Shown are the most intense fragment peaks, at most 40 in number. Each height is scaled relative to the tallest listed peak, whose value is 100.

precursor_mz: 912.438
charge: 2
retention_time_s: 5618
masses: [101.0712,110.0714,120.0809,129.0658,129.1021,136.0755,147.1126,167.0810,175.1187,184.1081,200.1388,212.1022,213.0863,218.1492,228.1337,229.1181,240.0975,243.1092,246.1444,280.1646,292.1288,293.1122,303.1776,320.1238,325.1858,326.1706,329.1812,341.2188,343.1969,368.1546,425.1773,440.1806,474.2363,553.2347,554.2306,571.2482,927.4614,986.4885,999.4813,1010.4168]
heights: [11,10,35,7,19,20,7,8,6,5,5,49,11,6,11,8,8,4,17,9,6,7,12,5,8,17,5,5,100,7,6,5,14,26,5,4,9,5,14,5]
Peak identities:
343.1969,y3
212.1022,PN internal
120.0809,imm(F)
553.2347,b5-H2O
136.0755,imm(Y)
246.1444,y2
326.1706,y3-NH3
474.2363,y4
101.0712,imm(Q)
228.1337,y2-H2O
240.0975,b2-H2O
325.1858,y3-H2O
229.1181,y2-NH3
368.1546,b3-H2O
293.1122,YE internal
184.1081,PN-CO internal
341.2188,ILN internal
1010.4168,b8
440.1806,FYE internal
571.2482,b5
243.1092,QN internal
Candidates, best first: {"EQQNAFYEILNMPNL": 0.90}
Share of listed intensity explained: 70%; Organism: Staphylococcus aureus; Measured neutral mass: 1822.861 Da; Order not shown by the fragments: E1-A5, F6-E8, I9-N11, N14-L15

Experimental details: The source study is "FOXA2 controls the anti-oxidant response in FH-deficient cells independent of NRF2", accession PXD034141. This sample is of Mus musculus origin. Sample details: strain: Fh1fl/fl cell line; material: cells; genotype: wild type (Fh1 floxed); treatment: normal IgG pull-down; time: 48 hours culture; extract: RIME immunoprecipitation, on-bead tryptic digest. The peptides result from digestion with trypsin. Fragmentation: HCD; instrument: Q Exactive HF.